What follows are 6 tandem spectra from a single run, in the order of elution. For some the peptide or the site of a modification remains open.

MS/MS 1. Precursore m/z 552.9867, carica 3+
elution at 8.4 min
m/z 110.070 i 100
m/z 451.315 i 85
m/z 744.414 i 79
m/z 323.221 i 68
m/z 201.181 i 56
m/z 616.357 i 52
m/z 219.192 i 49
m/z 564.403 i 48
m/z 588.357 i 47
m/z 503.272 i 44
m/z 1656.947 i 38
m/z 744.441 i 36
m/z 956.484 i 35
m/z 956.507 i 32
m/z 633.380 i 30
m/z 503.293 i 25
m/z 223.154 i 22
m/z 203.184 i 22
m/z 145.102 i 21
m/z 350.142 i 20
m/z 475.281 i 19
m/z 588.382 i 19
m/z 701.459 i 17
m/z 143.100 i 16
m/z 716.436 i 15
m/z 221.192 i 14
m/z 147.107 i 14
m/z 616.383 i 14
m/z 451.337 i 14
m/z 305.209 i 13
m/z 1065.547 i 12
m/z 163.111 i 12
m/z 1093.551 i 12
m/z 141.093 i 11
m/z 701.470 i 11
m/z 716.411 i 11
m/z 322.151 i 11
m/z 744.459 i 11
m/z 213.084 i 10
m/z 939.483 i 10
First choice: (+304.21)-Q(-17.03)SLQPDHIK(+304.21) 70% / other 30%
What each peak is:
m/z 110.070 i 100 ion H immonium
m/z 451.315 i 85 ion y1
m/z 744.414 i 79 ion b4
m/z 323.221 i 68 ion none
m/z 201.181 i 56 ion none
m/z 616.357 i 52 ion b3
m/z 219.192 i 49 ion none
m/z 564.403 i 48 ion y2
m/z 588.357 i 47 ion a3
m/z 503.272 i 44 ion b2
m/z 1656.947 i 38 ion parent
m/z 744.441 i 36 ion none
m/z 956.484 i 35 ion none
m/z 956.507 i 32 ion b6
m/z 633.380 i 30 ion none
m/z 503.293 i 25 ion none
m/z 223.154 i 22 ion none
m/z 203.184 i 22 ion none
m/z 145.102 i 21 ion none
m/z 350.142 i 20 ion internal PDH
m/z 475.281 i 19 ion a2
m/z 588.382 i 19 ion none
m/z 701.459 i 17 ion y3
m/z 143.100 i 16 ion none
m/z 716.436 i 15 ion none
m/z 221.192 i 14 ion none
m/z 147.107 i 14 ion none
m/z 616.383 i 14 ion none
m/z 451.337 i 14 ion none
m/z 305.209 i 13 ion cleaved tag
m/z 1065.547 i 12 ion none
m/z 163.111 i 12 ion none
m/z 1093.551 i 12 ion b7
m/z 141.093 i 11 ion none
m/z 701.470 i 11 ion none
m/z 716.411 i 11 ion none
m/z 322.151 i 11 ion none
m/z 744.459 i 11 ion none
m/z 213.084 i 10 ion internal PD
m/z 939.483 i 10 ion b6-NH3

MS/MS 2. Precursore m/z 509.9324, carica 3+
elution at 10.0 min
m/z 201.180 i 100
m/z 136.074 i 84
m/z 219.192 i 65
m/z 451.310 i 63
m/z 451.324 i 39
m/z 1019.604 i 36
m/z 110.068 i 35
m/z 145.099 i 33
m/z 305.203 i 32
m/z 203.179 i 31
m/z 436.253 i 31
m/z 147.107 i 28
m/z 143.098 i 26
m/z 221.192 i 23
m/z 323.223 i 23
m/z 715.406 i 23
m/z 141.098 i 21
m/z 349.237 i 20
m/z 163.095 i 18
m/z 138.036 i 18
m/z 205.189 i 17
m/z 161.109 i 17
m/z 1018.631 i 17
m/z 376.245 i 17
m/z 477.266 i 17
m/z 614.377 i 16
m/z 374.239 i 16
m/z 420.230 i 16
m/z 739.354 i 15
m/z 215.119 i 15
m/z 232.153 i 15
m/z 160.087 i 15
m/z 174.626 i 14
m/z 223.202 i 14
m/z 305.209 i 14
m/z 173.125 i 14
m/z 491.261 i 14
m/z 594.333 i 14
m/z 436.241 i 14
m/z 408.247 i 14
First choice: (+304.21)-MMGDSSYK(+304.21) with an M+1 precursor 70% / other 30%
What each peak is:
m/z 201.180 i 100 ion none
m/z 136.074 i 84 ion Y immonium
m/z 219.192 i 65 ion none
m/z 451.310 i 63 ion none
m/z 451.324 i 39 ion y1
m/z 1019.604 i 36 ion none
m/z 110.068 i 35 ion none
m/z 145.099 i 33 ion none
m/z 305.203 i 32 ion none
m/z 203.179 i 31 ion none
m/z 436.253 i 31 ion b1
m/z 147.107 i 28 ion none
m/z 143.098 i 26 ion none
m/z 221.192 i 23 ion none
m/z 323.223 i 23 ion none
m/z 715.406 i 23 ion none
m/z 141.098 i 21 ion none
m/z 349.237 i 20 ion none
m/z 163.095 i 18 ion none
m/z 138.036 i 18 ion none
m/z 205.189 i 17 ion none
m/z 161.109 i 17 ion none
m/z 1018.631 i 17 ion none
m/z 376.245 i 17 ion none
m/z 477.266 i 17 ion none
m/z 614.377 i 16 ion y2
m/z 374.239 i 16 ion none
m/z 420.230 i 16 ion none
m/z 739.354 i 15 ion b4
m/z 215.119 i 15 ion none
m/z 232.153 i 15 ion none
m/z 160.087 i 15 ion none
m/z 174.626 i 14 ion none
m/z 223.202 i 14 ion none
m/z 305.209 i 14 ion none
m/z 173.125 i 14 ion none
m/z 491.261 i 14 ion none
m/z 594.333 i 14 ion none
m/z 436.241 i 14 ion none
m/z 408.247 i 14 ion none

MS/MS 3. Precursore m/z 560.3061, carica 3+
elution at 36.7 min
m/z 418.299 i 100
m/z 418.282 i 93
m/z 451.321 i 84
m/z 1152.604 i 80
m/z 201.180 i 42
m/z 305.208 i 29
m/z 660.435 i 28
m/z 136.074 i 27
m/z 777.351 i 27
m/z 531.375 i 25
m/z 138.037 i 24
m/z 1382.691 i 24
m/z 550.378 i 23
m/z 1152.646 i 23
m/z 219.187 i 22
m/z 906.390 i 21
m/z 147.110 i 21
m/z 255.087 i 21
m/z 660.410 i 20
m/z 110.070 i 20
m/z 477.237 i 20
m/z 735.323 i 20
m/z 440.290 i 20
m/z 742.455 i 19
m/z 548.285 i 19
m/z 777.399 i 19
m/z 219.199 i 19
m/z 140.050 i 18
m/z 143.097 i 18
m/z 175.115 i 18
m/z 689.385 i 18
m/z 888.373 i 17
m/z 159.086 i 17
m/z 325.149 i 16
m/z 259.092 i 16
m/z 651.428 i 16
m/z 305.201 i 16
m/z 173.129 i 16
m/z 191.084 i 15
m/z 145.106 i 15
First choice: (+304.21)-LIEIENN(+0.98)IMER 70% / (+304.21)-LIEIEN(+0.98)NIMER 25%
What each peak is under the best match:
m/z 418.299 i 100 ion b1
m/z 418.282 i 93 ion none
m/z 451.321 i 84 ion none
m/z 1152.604 i 80 ion none
m/z 201.180 i 42 ion none
m/z 305.208 i 29 ion cleaved tag
m/z 660.435 i 28 ion b3
m/z 136.074 i 27 ion none
m/z 777.351 i 27 ion y6
m/z 531.375 i 25 ion b2
m/z 138.037 i 24 ion none
m/z 1382.691 i 24 ion none
m/z 550.378 i 23 ion none
m/z 1152.646 i 23 ion none
m/z 219.187 i 22 ion none
m/z 906.390 i 21 ion y7
m/z 147.110 i 21 ion none
m/z 255.087 i 21 ion none
m/z 660.410 i 20 ion none
m/z 110.070 i 20 ion none
m/z 477.237 i 20 ion none
m/z 735.323 i 20 ion none
m/z 440.290 i 20 ion none
m/z 742.455 i 19 ion none
m/z 548.285 i 19 ion y4
m/z 777.399 i 19 ion none
m/z 219.199 i 19 ion none
m/z 140.050 i 18 ion none
m/z 143.097 i 18 ion none
m/z 175.115 i 18 ion y1
m/z 689.385 i 18 ion none
m/z 888.373 i 17 ion y7-H2O
m/z 159.086 i 17 ion none
m/z 325.149 i 16 ion none
m/z 259.092 i 16 ion none
m/z 651.428 i 16 ion none
m/z 305.201 i 16 ion none
m/z 173.129 i 16 ion none
m/z 191.084 i 15 ion none
m/z 145.106 i 15 ion none

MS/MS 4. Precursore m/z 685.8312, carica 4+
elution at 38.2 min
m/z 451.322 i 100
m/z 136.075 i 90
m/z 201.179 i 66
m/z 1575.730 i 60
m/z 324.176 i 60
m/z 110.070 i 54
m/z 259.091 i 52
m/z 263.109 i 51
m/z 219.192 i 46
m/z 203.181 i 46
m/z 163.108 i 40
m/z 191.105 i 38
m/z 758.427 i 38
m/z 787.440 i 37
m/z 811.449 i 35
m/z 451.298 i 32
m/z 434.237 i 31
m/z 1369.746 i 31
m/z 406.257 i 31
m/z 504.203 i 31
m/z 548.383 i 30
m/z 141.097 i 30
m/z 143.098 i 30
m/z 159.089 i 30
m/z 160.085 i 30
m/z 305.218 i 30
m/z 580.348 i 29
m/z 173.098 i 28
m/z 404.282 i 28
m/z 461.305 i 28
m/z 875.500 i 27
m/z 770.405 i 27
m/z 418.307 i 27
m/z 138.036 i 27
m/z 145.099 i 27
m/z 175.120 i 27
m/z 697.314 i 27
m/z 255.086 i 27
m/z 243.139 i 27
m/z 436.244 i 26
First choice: (+304.21)-GGRDGDDGTEEVTVYDYFVNAR with an M+1 precursor 55% / other 45%
What each peak is:
m/z 451.322 i 100 ion none
m/z 136.075 i 90 ion Y immonium
m/z 201.179 i 66 ion none
m/z 1575.730 i 60 ion b13-H2O
m/z 324.176 i 60 ion none
m/z 110.070 i 54 ion none
m/z 259.091 i 52 ion none
m/z 263.109 i 51 ion none
m/z 219.192 i 46 ion none
m/z 203.181 i 46 ion none
m/z 163.108 i 40 ion none
m/z 191.105 i 38 ion none
m/z 758.427 i 38 ion none
m/z 787.440 i 37 ion none
m/z 811.449 i 35 ion none
m/z 451.298 i 32 ion none
m/z 434.237 i 31 ion none
m/z 1369.746 i 31 ion none
m/z 406.257 i 31 ion none
m/z 504.203 i 31 ion none
m/z 548.383 i 30 ion none
m/z 141.097 i 30 ion none
m/z 143.098 i 30 ion none
m/z 159.089 i 30 ion none
m/z 160.085 i 30 ion none
m/z 305.218 i 30 ion none
m/z 580.348 i 29 ion none
m/z 173.098 i 28 ion none
m/z 404.282 i 28 ion none
m/z 461.305 i 28 ion none
m/z 875.500 i 27 ion none
m/z 770.405 i 27 ion none
m/z 418.307 i 27 ion none
m/z 138.036 i 27 ion none
m/z 145.099 i 27 ion none
m/z 175.120 i 27 ion y1
m/z 697.314 i 27 ion b11++
m/z 255.086 i 27 ion none
m/z 243.139 i 27 ion none
m/z 436.244 i 26 ion none

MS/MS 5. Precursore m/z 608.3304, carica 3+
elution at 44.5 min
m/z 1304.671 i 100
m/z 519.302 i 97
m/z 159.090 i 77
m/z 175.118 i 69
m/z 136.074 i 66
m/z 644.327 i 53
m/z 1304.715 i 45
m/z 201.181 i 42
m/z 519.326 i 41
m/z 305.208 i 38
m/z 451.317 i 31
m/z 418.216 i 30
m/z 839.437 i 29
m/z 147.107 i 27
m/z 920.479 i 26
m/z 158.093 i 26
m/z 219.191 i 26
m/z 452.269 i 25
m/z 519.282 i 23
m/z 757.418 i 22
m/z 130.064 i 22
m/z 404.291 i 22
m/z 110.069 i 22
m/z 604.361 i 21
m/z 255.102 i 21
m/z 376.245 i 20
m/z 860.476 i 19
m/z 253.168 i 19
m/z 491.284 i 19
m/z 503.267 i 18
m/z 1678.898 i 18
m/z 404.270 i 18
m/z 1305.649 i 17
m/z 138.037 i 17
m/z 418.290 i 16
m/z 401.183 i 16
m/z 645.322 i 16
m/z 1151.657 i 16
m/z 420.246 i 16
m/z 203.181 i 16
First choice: no reliable match

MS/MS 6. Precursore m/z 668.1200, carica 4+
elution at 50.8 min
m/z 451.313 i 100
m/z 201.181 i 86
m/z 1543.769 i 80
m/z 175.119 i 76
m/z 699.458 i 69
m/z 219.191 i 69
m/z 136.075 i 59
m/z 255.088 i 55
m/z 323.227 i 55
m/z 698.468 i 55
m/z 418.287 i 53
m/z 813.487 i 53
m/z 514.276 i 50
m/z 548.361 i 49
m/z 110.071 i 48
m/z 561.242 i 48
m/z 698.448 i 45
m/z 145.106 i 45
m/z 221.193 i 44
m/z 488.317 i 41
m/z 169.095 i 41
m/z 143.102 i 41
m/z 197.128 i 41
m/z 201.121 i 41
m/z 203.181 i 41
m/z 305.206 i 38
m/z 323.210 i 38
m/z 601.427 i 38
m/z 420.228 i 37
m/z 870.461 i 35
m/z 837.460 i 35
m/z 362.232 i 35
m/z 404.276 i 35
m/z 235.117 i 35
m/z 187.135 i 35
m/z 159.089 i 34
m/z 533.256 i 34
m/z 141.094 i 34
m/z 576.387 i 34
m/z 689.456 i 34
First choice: (+304.21)-QN(-17.03)TPHLYLSSDVTLDPLLSLR 20% / (+304.21)-Q(-17.03)NTPHLYLSSDVTLDPLLSLR 15% / other 65%
What each peak is under the best match:
m/z 451.313 i 100 ion none
m/z 201.181 i 86 ion none
m/z 1543.769 i 80 ion b11
m/z 175.119 i 76 ion y1
m/z 699.458 i 69 ion none
m/z 219.191 i 69 ion none
m/z 136.075 i 59 ion Y immonium
m/z 255.088 i 55 ion none
m/z 323.227 i 55 ion none
m/z 698.468 i 55 ion none
m/z 418.287 i 53 ion none
m/z 813.487 i 53 ion y7
m/z 514.276 i 50 ion none
m/z 548.361 i 49 ion none
m/z 110.071 i 48 ion H immonium
m/z 561.242 i 48 ion none
m/z 698.448 i 45 ion y6
m/z 145.106 i 45 ion none
m/z 221.193 i 44 ion none
m/z 488.317 i 41 ion y4
m/z 169.095 i 41 ion none
m/z 143.102 i 41 ion none
m/z 197.128 i 41 ion none
m/z 201.121 i 41 ion none
m/z 203.181 i 41 ion none
m/z 305.206 i 38 ion none
m/z 323.210 i 38 ion none
m/z 601.427 i 38 ion none
m/z 420.228 i 37 ion none
m/z 870.461 i 35 ion none
m/z 837.460 i 35 ion y15-H2O++
m/z 362.232 i 35 ion none
m/z 404.276 i 35 ion none
m/z 235.117 i 35 ion none
m/z 187.135 i 35 ion none
m/z 159.089 i 34 ion none
m/z 533.256 i 34 ion none
m/z 141.094 i 34 ion none
m/z 576.387 i 34 ion none
m/z 689.456 i 34 ion none

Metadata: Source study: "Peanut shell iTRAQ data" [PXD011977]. Taxon: Arachis hypogaea. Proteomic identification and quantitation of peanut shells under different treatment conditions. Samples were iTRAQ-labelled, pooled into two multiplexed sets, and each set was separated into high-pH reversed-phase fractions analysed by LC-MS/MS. Sample details: run type: fraction series; material: shell; extract: high-pH reversed-phase peptide fraction; itraq channels: mixed treatment conditions. Cleaved with trypsin. Acquisition was done on TripleTOF 5600.